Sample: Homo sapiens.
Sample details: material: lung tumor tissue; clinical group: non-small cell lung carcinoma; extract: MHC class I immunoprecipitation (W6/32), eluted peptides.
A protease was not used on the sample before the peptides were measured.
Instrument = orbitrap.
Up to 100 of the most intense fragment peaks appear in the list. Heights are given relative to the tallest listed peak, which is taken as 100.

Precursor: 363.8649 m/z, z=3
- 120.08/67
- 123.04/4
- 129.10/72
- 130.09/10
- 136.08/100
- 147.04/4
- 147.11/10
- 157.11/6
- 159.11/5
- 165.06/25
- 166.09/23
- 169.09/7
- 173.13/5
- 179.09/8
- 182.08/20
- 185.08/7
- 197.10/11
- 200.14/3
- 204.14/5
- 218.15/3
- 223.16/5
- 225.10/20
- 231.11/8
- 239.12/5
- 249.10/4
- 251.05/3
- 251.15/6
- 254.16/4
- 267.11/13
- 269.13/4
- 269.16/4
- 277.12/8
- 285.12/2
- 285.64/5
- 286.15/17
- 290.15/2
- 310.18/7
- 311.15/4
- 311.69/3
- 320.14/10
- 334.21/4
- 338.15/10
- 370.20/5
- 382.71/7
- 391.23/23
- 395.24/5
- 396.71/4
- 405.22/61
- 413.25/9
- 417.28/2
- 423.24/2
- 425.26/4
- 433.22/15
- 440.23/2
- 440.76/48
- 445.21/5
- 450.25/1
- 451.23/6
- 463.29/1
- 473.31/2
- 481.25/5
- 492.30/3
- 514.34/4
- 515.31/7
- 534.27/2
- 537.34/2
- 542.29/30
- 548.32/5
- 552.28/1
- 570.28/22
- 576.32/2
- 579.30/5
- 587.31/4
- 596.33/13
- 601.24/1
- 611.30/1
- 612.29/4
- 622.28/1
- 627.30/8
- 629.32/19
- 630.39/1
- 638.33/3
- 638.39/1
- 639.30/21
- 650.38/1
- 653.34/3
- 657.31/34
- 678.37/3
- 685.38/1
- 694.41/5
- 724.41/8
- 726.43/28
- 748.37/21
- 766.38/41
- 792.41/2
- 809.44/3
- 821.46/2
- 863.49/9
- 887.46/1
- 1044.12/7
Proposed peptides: {"RPEGRVNVY": 0.99}
PTMs: none
Monoisotopic mass: 1088.5727 Da
Error: +0.2 ppm
Explained intensity: 21%
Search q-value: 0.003
Measured neutral mass: 1088.573 Da
Residues the ladder does not order: R1-P2, E3-G4, V6-N7
Identified fragments: imm. Y at 136.08, y1 at 182.08, b2 at 254.16, b5-NH3²⁺ at 290.15, b7-NH3²⁺ at 396.71, b7²⁺ at 405.22, b4 at 440.23, b5-NH3 at 579.30, b5 at 596.33, internal PEGRVN at 653.34, b6-NH3 at 678.37, b7-NH3 at 792.41, b7 at 809.44
Likely also present: HEAITKVKY [z=3] - b2 at 267.11, y2 at 310.18, b3 at 338.15, b4 at 451.23, y4 at 537.34, b5 at 552.28, y5 at 638.39